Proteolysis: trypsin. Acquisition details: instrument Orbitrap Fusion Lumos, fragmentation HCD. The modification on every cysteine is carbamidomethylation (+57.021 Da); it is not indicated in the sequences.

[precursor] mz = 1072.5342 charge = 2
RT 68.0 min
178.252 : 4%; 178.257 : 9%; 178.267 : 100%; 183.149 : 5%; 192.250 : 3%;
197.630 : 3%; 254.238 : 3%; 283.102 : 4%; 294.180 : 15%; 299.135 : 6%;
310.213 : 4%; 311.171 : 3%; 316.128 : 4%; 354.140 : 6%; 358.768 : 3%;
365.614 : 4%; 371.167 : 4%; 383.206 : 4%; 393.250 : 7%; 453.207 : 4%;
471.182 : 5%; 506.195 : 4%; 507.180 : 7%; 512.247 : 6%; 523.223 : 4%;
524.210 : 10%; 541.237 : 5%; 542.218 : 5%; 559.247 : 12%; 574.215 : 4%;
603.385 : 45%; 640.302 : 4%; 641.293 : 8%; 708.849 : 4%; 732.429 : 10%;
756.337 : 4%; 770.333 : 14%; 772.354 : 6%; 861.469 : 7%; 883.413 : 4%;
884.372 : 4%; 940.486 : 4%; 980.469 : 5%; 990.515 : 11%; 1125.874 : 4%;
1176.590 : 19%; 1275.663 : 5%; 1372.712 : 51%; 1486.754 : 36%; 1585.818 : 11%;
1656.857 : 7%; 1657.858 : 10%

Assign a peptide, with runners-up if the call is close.
TSQGNAVNPVWEEEPIVFK, very strong, 99%

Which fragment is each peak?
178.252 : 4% ?; 178.257 : 9% ?; 178.267 : 100% ?; 183.149 : 5% ?; 192.250 : 3% ?;
197.630 : 3% ?; 254.238 : 3% ?; 283.102 : 4% ?; 294.180 : 15% y2+; 299.135 : 6% b3-H2O+;
310.213 : 4% int(PIV); 311.171 : 3% int(VNP); 316.128 : 4% int(WE); 354.140 : 6% ?; 358.768 : 3% ?;
365.614 : 4% ?; 371.167 : 4% int(QGNA); 383.206 : 4% int(PVW); 393.250 : 7% y3+; 453.207 : 4% ?;
471.182 : 5% b5-NH3+; 506.195 : 4% ?; 507.180 : 7% ?; 512.247 : 6% int(PVWE); 523.223 : 4% ?;
524.210 : 10% ?; 541.237 : 5% b6-H2O+; 542.218 : 5% b6-NH3+; 559.247 : 12% b6+; 574.215 : 4% int(WEEE);
603.385 : 45% y5+; 640.302 : 4% b7-H2O+; 641.293 : 8% b7-NH3+; 708.849 : 4% ?; 732.429 : 10% y6+;
756.337 : 4% ?; 770.333 : 14% int(PVWEEE); 772.354 : 6% b8+; 861.469 : 7% y7+; 883.413 : 4% ?;
884.372 : 4% ?; 940.486 : 4% ?; 980.469 : 5% ?; 990.515 : 11% y8+; 1125.874 : 4% ?;
1176.590 : 19% y9+; 1275.663 : 5% y10+; 1372.712 : 51% y11+; 1486.754 : 36% y12+; 1585.818 : 11% y13+;
1656.857 : 7% y14+; 1657.858 : 10% y14+ 13C

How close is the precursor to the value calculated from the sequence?
The theoretical m/z is 1072.5366, which gives an error of -2.2 ppm.

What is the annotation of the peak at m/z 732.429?
Ion: y6+. m/z: 732.429. Corresponds to the last 6 residues (EPIVFK), charge 1+.